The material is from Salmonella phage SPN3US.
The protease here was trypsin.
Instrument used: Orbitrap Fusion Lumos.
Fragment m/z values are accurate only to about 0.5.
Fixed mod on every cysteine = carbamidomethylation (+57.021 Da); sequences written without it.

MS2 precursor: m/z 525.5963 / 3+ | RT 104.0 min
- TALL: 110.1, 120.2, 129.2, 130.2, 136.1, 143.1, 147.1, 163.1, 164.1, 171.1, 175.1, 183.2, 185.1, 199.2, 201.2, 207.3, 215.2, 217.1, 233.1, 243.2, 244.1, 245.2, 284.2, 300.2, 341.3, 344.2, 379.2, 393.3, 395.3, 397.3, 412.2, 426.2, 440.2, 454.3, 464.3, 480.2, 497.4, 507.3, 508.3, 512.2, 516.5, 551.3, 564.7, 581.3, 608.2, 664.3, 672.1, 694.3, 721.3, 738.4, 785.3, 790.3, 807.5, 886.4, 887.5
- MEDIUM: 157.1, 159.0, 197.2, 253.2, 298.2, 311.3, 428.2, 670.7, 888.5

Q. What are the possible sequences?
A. GLEFPFVICFAM[Oxidation]K
Conf.: 0.99

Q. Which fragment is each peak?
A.
120.2 F immonium
129.2 y1-H2O
143.1 a2
147.1 y1
171.1 b2
300.2 b3
393.3 y6^2+
512.2 y4
516.5 y8^2+
564.7 y9^2+
672.1 y5
785.3 y6
790.3 b7

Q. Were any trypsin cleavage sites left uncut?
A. Missed sites: 0.

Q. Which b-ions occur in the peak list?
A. b2, b3 and b7.

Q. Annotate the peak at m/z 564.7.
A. m/z 564.7 is y9^2+: the last 9 residues (PFVICFAMK), charge 2+.

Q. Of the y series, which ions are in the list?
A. y1, y4, y5, y6, y8 and y9.